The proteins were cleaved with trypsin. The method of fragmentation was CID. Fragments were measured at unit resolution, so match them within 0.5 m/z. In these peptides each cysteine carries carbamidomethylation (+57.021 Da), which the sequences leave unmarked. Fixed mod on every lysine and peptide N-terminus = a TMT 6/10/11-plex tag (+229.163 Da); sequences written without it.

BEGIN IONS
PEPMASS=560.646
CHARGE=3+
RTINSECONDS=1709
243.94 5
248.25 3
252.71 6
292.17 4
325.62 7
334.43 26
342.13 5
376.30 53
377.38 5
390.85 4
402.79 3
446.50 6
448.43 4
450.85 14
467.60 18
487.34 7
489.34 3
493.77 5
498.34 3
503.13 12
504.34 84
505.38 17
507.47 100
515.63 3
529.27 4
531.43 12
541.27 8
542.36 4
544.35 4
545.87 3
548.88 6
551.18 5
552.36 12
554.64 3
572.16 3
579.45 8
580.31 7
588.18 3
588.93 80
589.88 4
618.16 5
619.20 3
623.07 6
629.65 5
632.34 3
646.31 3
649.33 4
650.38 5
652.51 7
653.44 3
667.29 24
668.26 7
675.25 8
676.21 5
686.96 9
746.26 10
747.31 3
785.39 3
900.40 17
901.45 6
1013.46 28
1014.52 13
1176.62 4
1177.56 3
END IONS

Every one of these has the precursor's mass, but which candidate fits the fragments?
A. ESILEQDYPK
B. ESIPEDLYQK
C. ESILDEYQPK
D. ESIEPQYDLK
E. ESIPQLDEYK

Candidate B.

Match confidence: 99%
Annotation:
376.30	y1
504.34	y2
667.29	y3
334.43	y3^2+
448.43	y5^2+
785.39	b5
900.40	b6
450.85	b6^2+
1013.46	b7
507.47	b7^2+
1176.62	b8
588.93	b8^2+
649.33	y3-H2O
552.36	y7-H2O^2+
541.27	b3-H2O
531.43	a3
377.38	y1 isotope
505.38	y2 isotope
542.36	b3-H2O isotope
668.26	y3 isotope
901.45	b6 isotope
1014.52	b7 isotope
1177.56	b8 isotope